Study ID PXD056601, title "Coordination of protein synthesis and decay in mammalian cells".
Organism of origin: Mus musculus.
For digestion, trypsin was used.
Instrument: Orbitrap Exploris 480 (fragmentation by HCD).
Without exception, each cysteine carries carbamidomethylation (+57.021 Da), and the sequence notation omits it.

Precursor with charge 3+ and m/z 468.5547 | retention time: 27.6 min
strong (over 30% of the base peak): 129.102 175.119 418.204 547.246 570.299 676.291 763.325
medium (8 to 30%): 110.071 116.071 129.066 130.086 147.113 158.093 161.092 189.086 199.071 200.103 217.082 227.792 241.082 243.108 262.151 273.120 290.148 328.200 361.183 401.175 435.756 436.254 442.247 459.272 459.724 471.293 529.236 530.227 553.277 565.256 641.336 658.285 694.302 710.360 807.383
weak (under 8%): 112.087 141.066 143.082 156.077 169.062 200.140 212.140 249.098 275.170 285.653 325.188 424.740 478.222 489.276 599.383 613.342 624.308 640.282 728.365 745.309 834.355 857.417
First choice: KAQGGQASEEGADR - firm
PTMs: none; Formula: C54H90N20O24; Precursor mass error: -1.0 ppm; Intensity explained: 60%; Bond coverage: 10 of 13; Protein's organism: Mus musculus; Neutral mass: 1402.642 Da
Peak labels:
| m/z | ion |
|---|---|
| 112.09 | immonium R-NH3 |
| 129.07 | internal-GA |
| 158.09 | y1-NH3 |
| 175.12 | y1 |
| 189.09 | internal-SE-CO |
| 199.07 | internal-SE-H2O |
| 200.10 | internal-AQ |
| 200.14 | b2 |
| 217.08 | internal-SE |
| 243.11 | internal-QGG |
| 273.12 | y2-NH3 |
| 285.65 | b6++ |
| 290.15 | y2 |
| 328.20 | b3 |
| 361.18 | y3 |
| 401.18 | y4-NH3 |
| 418.20 | y4 |
| 529.24 | y5-H2O |
| 530.23 | y5-NH3 |
| 547.25 | y5 |
| 553.28 | b6-NH3 |
| 570.30 | b6 |
| 613.34 | a7 |
| 624.31 | b7-NH3 |
| 641.34 | b7 |
| 658.29 | y6-H2O |
| 676.29 | y6 |
| 710.36 | b8-H2O |
| 728.37 | b8 |
| 745.31 | y7-H2O |
| 763.33 | y7 |
| 834.36 | y8 |
| 857.42 | b9 |